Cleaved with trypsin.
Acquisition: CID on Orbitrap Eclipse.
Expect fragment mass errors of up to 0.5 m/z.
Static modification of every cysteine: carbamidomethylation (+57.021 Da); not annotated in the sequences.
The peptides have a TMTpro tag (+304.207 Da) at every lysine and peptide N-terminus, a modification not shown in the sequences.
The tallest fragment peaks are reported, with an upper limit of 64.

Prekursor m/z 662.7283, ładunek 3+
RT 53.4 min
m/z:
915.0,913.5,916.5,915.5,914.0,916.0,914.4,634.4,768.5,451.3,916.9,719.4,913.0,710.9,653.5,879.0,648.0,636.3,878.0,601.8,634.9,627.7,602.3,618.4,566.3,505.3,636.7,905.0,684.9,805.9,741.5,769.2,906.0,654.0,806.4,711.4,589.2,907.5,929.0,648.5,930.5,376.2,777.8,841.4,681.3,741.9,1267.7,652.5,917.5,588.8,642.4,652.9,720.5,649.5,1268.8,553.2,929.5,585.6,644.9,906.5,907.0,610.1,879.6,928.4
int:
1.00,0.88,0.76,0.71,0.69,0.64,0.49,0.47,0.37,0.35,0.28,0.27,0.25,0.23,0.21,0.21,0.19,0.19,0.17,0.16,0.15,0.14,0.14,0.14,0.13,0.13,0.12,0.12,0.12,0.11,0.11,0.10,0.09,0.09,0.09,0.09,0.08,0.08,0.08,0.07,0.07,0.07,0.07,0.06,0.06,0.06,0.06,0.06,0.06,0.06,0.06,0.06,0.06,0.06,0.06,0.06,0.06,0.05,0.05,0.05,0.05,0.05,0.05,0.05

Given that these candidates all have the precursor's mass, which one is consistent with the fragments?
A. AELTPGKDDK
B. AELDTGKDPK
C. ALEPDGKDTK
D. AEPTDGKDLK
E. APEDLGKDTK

Answer: A, AELTPGKDDK. Matched b and y fragment ions: 16 for A, 9 for B, 7 for C, 10 for D and 5 for E.

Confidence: high
Annotation: b1 at 376.2 | y1 at 451.3 | b2 at 505.3 | y2 at 566.3 | b3 at 618.4 | y6²⁺ at 634.4 | b7²⁺ at 653.5 | y3 at 681.3 | y7²⁺ at 684.9 | b8²⁺ at 710.9 | b4 at 719.4 | b4 iso1 at 720.5 | y8²⁺ at 741.5 | b9²⁺ at 768.5 | y9²⁺ at 805.9 | y6 at 1267.7 | y6 iso1 at 1268.8